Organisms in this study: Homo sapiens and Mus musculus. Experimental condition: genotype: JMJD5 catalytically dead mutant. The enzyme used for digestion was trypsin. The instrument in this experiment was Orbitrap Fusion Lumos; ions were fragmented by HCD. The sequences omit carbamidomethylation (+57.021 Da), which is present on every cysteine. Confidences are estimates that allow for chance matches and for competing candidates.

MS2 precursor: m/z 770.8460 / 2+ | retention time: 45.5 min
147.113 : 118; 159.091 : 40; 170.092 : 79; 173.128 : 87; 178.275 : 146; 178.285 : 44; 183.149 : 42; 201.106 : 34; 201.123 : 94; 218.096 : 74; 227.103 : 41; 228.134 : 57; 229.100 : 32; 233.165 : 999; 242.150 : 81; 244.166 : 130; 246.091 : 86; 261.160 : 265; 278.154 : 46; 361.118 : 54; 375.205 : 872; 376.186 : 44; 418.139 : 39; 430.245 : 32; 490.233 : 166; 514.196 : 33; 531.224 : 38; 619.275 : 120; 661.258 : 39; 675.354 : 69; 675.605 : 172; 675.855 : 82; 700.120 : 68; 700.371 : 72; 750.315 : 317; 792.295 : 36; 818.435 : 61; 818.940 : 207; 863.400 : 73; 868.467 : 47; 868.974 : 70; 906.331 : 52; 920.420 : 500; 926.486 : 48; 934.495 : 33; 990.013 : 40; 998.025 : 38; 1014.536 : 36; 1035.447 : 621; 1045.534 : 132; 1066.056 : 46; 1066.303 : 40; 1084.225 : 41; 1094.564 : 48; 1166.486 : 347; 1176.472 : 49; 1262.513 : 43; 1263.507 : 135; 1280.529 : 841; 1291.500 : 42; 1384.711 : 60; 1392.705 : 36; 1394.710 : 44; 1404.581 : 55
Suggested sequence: FINMN(+0.98)GLMEDPMK
Estimated probability: 99%
Lower-ranked matches: none found
PTMs: deamidation on N5
Formula: C66H105N15O21S3
Calculated mass: 1539.6772 Da
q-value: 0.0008
Observed mass: 1539.677 Da
Peak assignments:
y1: 147.113
internal PM-CO: 201.106
internal NM-CO: 218.096
internal IN: 228.134
internal PM: 229.100
a2: 233.165
internal NM: 246.091
b2: 261.160
y2: 278.154
internal NMN(+0.98): 361.118
b3: 375.205
internal NMN(+0.98)G: 418.139
y4: 490.233
y5: 619.275
y6: 750.315
y7: 863.400
y8: 920.420
y9: 1035.447
b10: 1166.486
y11-H2O: 1262.513
y11-NH3: 1263.507
y11: 1280.529